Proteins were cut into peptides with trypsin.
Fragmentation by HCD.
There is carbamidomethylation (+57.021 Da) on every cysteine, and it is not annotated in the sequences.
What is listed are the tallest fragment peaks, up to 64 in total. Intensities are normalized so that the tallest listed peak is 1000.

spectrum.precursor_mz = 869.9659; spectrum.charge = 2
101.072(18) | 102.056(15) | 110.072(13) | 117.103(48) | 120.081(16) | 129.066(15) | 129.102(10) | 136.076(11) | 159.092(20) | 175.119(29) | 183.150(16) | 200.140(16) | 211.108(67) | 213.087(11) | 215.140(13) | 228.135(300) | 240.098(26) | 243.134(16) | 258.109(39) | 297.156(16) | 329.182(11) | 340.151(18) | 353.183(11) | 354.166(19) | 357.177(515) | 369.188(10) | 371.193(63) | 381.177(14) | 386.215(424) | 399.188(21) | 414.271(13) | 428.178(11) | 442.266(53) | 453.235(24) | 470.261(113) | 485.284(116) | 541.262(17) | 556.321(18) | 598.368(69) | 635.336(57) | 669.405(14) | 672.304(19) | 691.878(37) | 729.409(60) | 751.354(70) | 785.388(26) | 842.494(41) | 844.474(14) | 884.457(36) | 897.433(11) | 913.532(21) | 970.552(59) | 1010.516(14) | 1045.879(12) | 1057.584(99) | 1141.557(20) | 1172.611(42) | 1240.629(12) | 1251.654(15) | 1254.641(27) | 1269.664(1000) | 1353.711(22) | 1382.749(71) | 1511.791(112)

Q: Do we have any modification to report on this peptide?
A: None to report.

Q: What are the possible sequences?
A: VQELPDSGALMLVPNR (99%)

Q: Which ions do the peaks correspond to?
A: 175.119 [y1], 386.215 [y3], 485.284 [y4], 598.368 [y5], 729.409 [y6], 842.494 [y7], 913.532 [y8], 970.552 [y9], 1057.584 [y10], 1172.611 [y11], 1269.664 [y12], 635.336 [y12 2+], 1382.749 [y13], 691.878 [y13 2+], 1511.791 [y14], 228.135 [b2], 357.177 [b3], 470.261 [b4], 897.433 [b9], 1010.516 [b10], 1141.557 [b11], 1254.641 [b12], 1353.711 [b13], 369.188 [y3-NH3], 1251.654 [y12-H2O], 211.108 [b2-NH3], 340.151 [b3-NH3], 453.235 [b4-NH3], 200.140 [a2], 329.182 [a3], 442.266 [a4], 129.066 [internal GA], 213.087 [internal PD], 215.140 [internal EL-CO], 240.098 [internal QE-H2O], 243.134 [internal EL], 258.109 [internal QE], 353.183 [internal QEL-H2O], 371.193 [internal QEL], 428.178 [internal PDSGA], 541.262 [internal PDSGAL], 101.072 [imm Q], 102.056 [imm E]

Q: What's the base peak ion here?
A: m/z 1269.664 is identified as y12, representing the last 12 residues (PDSGALMLVPNR), charge 1+.